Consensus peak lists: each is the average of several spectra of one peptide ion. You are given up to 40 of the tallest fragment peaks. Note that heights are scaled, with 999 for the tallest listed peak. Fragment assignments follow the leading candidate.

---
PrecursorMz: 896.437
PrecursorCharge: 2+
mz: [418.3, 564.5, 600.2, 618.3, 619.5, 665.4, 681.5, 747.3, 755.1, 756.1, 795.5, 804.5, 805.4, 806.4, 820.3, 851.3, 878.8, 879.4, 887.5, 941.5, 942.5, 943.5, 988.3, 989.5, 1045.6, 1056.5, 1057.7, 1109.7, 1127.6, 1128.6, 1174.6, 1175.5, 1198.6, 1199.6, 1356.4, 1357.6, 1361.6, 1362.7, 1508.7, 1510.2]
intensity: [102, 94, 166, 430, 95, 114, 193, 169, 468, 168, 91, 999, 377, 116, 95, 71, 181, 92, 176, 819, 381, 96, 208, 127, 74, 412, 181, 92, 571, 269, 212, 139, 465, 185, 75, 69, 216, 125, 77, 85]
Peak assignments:
ion	m/z
y3	418.3
y5	618.3
y6	747.3
y7	804.5
y8	941.5
y9	1056.5
y10	1127.6
y10^2	564.5
y11	1198.6
y12	1361.6
y12^2	681.5
y13	1508.7
y13^2	755.1
b6	665.4
b8	851.3
b10	1045.6
b11	1174.6
y14-H2O^2	795.5
precursor-H2O^2	887.5
y7 iso1	805.4
y8 iso1	942.5
y9 iso1	1057.7
y10 iso1	1128.6
b11 iso1	1175.5
y11 iso1	1199.6
y12 iso1	1362.7
Top hit: AIVFYAADHGESINER, probability 0.99
PTMs: none; Calculated mass: 1790.8588 Da; Protein's organism: Escherichia coli; Residues the ladder does not order: A1-V3, S12-I13, N14-R16

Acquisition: The sample was sourced from Escherichia coli. The fragments were produced by CID. Fragment masses are of low resolution, good to about 0.5 m/z.